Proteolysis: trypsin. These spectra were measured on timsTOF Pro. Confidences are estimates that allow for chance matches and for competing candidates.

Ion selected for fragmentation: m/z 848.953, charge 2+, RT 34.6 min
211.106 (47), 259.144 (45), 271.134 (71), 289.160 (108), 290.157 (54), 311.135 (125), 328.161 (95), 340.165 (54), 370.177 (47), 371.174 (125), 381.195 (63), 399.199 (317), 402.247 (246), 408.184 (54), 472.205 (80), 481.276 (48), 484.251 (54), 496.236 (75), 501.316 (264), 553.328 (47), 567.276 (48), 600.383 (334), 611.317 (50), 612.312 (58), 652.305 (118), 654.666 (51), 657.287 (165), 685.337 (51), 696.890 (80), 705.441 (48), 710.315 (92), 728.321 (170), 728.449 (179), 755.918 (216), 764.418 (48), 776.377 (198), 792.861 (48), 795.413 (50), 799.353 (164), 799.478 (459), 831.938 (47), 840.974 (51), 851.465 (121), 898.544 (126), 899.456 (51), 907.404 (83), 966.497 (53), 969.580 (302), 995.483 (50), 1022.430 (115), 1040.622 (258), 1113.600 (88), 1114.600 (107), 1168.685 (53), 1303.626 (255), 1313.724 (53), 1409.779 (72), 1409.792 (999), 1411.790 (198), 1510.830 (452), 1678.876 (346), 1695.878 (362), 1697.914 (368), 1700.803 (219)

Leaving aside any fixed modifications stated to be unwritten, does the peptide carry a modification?
No modification to report.

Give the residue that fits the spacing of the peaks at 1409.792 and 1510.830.
The two peaks differ by 101.038; this matches threonine (T), residue mass 101.048.

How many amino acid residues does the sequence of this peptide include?
17 residues in total.

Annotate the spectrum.
289.160 y2 +NR, 402.247 y3 +L, 501.316 y4 +V, 600.383 y5 +V, 728.449 y6 +Q, 799.478 y7 +A, 898.544 y8 +V, 969.580 y9 +A, 1040.622 y10 +A, 1168.685 y11 +Q, 1409.792 y14 +PSG, 1510.830 y15 +T, 755.918 y15^2, 472.205 b5, 657.287 b7 +GQ, 728.321 b8 +A, 799.353 b9 +A, 696.890 y14-NH3^2, 710.315 b8-H2O, 328.161 int(GQAA)

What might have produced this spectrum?
GETPSGQAAVAQVVLNR (99%)

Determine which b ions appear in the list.
b5, b7, b8 and b9.

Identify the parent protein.
Cell wall hydrolase family protein (CCNA_03062, A0A0H3CDU3), residues 164 to 180.

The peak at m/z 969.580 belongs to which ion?
Identity of m/z 969.580: y9 - the last 9 residues (AVAQVVLNR), charge 1+.

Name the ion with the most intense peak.
The signal at m/z 1409.792 corresponds to y14, namely the last 14 residues (PSGQAAVAQVVLNR), charge 1+.